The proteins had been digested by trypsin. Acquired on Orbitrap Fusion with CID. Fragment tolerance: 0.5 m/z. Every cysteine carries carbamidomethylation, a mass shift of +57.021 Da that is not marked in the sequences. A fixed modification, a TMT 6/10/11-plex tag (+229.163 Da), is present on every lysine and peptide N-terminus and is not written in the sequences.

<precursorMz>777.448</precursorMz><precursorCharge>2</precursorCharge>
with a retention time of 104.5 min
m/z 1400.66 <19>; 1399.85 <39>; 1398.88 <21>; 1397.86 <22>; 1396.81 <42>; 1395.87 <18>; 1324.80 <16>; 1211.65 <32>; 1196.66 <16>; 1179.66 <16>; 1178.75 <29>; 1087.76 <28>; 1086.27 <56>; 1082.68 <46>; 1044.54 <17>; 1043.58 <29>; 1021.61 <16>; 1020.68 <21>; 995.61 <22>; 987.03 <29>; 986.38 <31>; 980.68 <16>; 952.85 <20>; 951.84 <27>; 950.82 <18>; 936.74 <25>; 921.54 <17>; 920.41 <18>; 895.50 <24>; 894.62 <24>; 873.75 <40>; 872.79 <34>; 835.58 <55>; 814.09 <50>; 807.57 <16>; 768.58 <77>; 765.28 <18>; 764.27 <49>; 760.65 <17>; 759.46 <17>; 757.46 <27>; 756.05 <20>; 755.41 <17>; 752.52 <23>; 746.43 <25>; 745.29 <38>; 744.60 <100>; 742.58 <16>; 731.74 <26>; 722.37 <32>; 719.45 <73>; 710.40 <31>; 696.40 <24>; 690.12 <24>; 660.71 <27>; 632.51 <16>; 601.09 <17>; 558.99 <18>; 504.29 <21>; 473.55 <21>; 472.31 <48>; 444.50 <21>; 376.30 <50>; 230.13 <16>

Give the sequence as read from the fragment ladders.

At charge 2+, a precursor m/z of 777.448 gives a neutral mass of 1552.881 Da.

y series | from C-terminus | start H2O + H+ (19.018):
y1 376.30: +357.28 = K(+229.16)
y2 504.29: +127.99 = Q
y3 632.51: +128.22 = Q
y4 719.45: +86.94 = S
y6 995.61: +276.16 = tentatively E + F, or E + M(+15.99), or L/I + Y, order unknown
y7 1082.68: +87.07 = S
y8 1211.65: +128.97 = E
Subtract the last y ion from the whole peptide (MH+): 342.24 = L/I with the terminal +229.16

b series from the N-terminal end, starting value H+ (1.007):
b2 472.31: +471.30 = tentatively E + L/I, or N + Q, after taking off the terminal +229.16, order unknown
b4 722.37: +250.06 = tentatively H + L/I, or S + Y, order unknown
b5 835.58: +113.21 = L/I
b? 1178.75: +343.17 = a gap of unknown composition
Last b ion to whole peptide (MH+, less water): 357.13 = K(+229.16)

The complement of y 995.61 lies 163.08 from b 722.37: Y

The assignment is LESYISQQK, and calculation gives its mass as 1552.887 Da. The mass differences alone cannot distinguish L from I.

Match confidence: very high
Ion assignments: y1 = 376.30 | b2 = 472.31 | y2 = 504.29 | y3 = 632.51 | y4 = 719.45 | b4 = 722.37 | prec-H2O(2+) = 768.58 | b5 = 835.58 | y6 = 995.61 | y7 = 1082.68 | b8 = 1178.75 | b8 13C = 1179.66 | y8 = 1211.65